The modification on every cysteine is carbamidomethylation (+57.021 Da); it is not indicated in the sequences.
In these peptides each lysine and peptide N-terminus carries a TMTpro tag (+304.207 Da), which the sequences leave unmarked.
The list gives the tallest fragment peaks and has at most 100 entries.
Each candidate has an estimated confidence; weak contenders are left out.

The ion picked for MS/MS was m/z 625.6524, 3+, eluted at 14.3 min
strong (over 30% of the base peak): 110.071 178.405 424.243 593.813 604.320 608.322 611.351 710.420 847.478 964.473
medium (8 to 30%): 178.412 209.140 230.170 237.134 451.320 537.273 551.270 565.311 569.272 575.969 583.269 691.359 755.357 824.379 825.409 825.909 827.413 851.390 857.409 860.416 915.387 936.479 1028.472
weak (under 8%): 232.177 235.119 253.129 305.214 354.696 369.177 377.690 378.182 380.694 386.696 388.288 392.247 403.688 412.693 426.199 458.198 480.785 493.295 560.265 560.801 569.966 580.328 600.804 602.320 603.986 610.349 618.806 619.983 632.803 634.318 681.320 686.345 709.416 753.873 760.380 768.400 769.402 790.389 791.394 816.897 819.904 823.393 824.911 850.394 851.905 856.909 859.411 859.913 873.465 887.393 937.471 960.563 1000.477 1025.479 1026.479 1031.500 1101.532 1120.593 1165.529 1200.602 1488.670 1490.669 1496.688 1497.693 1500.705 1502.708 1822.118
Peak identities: 451.320 = y(1), 611.351 = y(2), 710.420 = y(3), 847.478 = y(4), 424.243 = y(4)^2, 960.563 = y(5), 480.785 = y(5)^2, 1120.593 = y(6), 560.801 = y(6)^2, 634.318 = y(7)^2, 392.247 = b(1), 493.295 = b(2), 608.322 = b(3), 755.357 = b(4), 915.387 = b(5), 1028.472 = b(6), 1165.529 = b(7), 583.269 = b(7)^2, 632.803 = b(8)^2, 602.320 = y(7)-64^2, 691.359 = b(4)-64, 851.390 = b(5)-64, 964.473 = b(6)-64, 1101.532 = b(7)-64, 1200.602 = b(8)-64, 580.328 = a(3), 887.393 = a(5), 1000.477 = a(6), 604.320 = parent-64^3, 619.983 = parent-17^3, 209.140 = int(HV-28), 237.134 = int(HV), 110.071 = immonium H, 305.214 = intact tag
Match: STDM(ox)CIHVCK
Confidence: 0.99
Competing matches: none found
Mass error: +0.4 ppm
Backbone bonds with an ion: 9 of 9
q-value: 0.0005
Species: Homo sapiens

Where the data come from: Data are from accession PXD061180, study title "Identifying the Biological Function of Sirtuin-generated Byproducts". Sample from Homo sapiens. Recorded for this sample: strain: HCT116; material: cell lysate; extract: soluble fraction after 48-58 °C heat gradient; multiplexed treatments: water control, O-acetyl-ADP-ribose, ADP-ribose, nicotinamide, NAD, AMP (1 mM each). Proteins were proteolysed with trypsin. The mass spectrometer used was Orbitrap Fusion Lumos, with HCD as the fragmentation method.